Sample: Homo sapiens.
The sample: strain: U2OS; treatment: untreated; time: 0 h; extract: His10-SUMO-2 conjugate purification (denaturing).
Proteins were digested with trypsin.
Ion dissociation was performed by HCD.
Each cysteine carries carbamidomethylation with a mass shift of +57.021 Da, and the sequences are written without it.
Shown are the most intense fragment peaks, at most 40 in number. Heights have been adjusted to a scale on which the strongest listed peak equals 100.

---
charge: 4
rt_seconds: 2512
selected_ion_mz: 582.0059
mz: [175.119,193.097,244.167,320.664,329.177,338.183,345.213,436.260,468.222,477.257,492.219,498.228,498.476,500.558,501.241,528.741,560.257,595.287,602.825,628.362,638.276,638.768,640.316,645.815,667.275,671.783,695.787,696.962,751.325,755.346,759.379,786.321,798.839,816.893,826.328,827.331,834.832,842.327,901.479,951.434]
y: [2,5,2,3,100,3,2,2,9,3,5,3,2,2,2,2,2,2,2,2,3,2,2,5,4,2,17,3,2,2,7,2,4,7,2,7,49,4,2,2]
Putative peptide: GYDRGYDRYEDYDYRYR - 0.99
Elemental formula: C103H137N29O34 | Mass error: +2.7 ppm | Matched intensity: 79% | Bond coverage: 9 of 16 | Protein: Transformer-2 protein homolog alpha (TRA2A, Q13595) | Protein's organism: Homo sapiens
Interpreted peaks: 175.12 = y1; 193.10 = a2; 320.66 = y4-NH3++; 329.18 = y4++; 338.18 = y2; 468.22 = y6++; 477.26 = y3-NH3; 492.22 = b4; 498.23 = y14++++; 498.48 = y14++++ 13C; 638.28 = b10++; 640.32 = y4-NH3; 671.78 = y9++; 695.79 = b11++; 755.35 = y5-NH3; 798.84 = y11-NH3++; 827.33 = b7; 834.83 = b13++